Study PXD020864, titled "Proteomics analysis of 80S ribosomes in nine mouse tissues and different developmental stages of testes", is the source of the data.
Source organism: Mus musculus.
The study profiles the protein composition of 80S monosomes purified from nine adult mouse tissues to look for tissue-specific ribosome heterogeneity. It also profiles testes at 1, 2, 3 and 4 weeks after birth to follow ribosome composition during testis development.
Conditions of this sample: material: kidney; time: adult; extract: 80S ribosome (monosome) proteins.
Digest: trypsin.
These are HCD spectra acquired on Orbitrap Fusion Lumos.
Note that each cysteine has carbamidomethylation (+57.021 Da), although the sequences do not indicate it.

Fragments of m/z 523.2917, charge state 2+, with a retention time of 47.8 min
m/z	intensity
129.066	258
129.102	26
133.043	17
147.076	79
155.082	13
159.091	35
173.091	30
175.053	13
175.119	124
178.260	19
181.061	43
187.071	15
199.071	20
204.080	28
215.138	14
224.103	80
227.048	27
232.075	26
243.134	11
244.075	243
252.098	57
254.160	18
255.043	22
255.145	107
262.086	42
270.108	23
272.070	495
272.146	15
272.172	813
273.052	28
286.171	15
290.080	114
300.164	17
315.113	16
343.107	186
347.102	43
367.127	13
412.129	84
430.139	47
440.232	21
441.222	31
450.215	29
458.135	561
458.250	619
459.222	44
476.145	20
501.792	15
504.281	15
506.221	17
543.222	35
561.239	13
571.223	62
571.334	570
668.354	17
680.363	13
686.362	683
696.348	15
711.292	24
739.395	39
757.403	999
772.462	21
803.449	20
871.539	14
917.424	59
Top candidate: [Carbamyl]-MVLADLGRK
Confidence: unlikely, 30%
Other possibilities: n/a
Assignments:
686.362,b(6)
458.250,b(4)
129.102,y(1)-H2O
440.232,b(4)-H2O
772.462,y(7)
668.354,b(6)-H2O
871.539,y(8)
175.053,b(1)